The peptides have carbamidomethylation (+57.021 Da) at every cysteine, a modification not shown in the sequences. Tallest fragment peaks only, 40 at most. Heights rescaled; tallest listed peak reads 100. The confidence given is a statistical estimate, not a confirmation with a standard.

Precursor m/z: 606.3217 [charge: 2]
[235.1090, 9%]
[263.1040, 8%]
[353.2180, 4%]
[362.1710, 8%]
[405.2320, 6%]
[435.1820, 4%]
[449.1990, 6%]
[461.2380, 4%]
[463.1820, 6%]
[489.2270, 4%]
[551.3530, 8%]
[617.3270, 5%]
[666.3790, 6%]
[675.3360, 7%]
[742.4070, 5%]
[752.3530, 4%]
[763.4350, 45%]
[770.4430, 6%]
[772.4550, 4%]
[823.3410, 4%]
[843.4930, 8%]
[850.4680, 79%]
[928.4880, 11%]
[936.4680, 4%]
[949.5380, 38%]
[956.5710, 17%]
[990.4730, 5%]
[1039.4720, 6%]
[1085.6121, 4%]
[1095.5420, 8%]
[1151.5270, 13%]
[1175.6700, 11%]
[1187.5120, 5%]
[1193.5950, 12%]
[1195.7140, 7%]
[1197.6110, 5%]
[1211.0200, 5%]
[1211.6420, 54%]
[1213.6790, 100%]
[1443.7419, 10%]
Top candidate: DFVSPDYLKK
Confidence: 99%
Close rivals: none close
PTMs: none; Chemical formula: C57H86N12O17; Precursor mass error: +4.5 ppm; Bonds covered: 5 of 9; Source protein: Glycerophosphodiester phosphodiesterase 1 (Gde1, Q9JL56); Location: 279-288; Species: Mus musculus; Neutral mass: 1210.629 Da
Peak assignments:
235.11	a2
263.10	b2
362.17	b3
449.20	b4
463.18	int SPDY
551.35	y4
617.33	int PDYLK
666.38	y5
763.44	y6
850.47	y7
949.54	y8

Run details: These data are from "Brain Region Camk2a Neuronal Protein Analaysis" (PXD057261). Sample source (organism): Mus musculus. Sample conditions: extract: BONCAT-labelled protein enrichment (DBCO beads). Cleavage enzyme: trypsin. Measurements were performed with timsTOF Pro as the instrument.